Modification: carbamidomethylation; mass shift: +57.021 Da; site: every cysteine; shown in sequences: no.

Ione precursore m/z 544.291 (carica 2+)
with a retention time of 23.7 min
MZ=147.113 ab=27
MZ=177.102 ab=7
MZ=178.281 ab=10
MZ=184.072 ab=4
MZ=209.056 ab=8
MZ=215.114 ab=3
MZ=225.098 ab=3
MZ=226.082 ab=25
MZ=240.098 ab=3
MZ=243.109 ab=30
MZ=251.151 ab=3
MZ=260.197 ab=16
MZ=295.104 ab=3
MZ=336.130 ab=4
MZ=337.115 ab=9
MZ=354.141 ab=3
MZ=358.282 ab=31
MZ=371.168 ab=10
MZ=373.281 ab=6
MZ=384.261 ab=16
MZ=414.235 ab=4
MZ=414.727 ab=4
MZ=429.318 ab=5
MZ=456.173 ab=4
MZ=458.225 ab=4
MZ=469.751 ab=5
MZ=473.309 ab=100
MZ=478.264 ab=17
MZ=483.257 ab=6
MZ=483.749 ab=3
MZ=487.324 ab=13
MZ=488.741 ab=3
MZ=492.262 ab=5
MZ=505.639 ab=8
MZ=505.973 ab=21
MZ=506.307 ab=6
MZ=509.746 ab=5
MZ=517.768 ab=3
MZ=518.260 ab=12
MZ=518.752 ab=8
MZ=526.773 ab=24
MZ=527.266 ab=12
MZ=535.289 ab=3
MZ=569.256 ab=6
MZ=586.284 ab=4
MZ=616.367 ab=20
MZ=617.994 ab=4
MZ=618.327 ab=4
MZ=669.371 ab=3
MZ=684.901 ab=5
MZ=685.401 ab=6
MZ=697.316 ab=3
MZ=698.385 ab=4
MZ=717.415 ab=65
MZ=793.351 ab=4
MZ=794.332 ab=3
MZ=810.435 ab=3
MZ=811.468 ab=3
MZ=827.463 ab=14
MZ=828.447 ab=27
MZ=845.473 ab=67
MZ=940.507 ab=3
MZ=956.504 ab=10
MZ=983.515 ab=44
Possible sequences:
- NQQTENLLK, 0.99
Calculated mass: 1086.5669 Da; Backbone bonds with an ion: 7 of 8; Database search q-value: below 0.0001; Source protein: Protein FAM83B (FAM83B, Q5T0W9); Position in protein: 653-661; Taxon: Homo sapiens; Measured neutral mass: 1086.567 Da
Explained peaks: y7 at 845.473, y6 at 717.415, b2 at 243.109, y1 at 147.113, y7-17 at 828.447, b2-17 at 226.082, y5 at 616.367, y8-18^2 at 478.264, y2 at 260.197, y7-18 at 827.463, y4 at 487.324, y8-17 at 956.504, b3 at 371.168, y3 at 373.281, int(TENL) at 458.225, y7-18^2 at 414.235, y7-17^2 at 414.727, b2-18 at 225.098, b3-17 at 354.141, precursor-18^2 at 535.289, a2 at 215.114

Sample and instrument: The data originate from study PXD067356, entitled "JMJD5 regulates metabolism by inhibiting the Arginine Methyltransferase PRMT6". Species listed for the study: Homo sapiens and Mus musculus. Proteins were subjected to digestion with trypsin. The mass spectrometer used was Orbitrap Fusion Lumos, with HCD as the fragmentation method.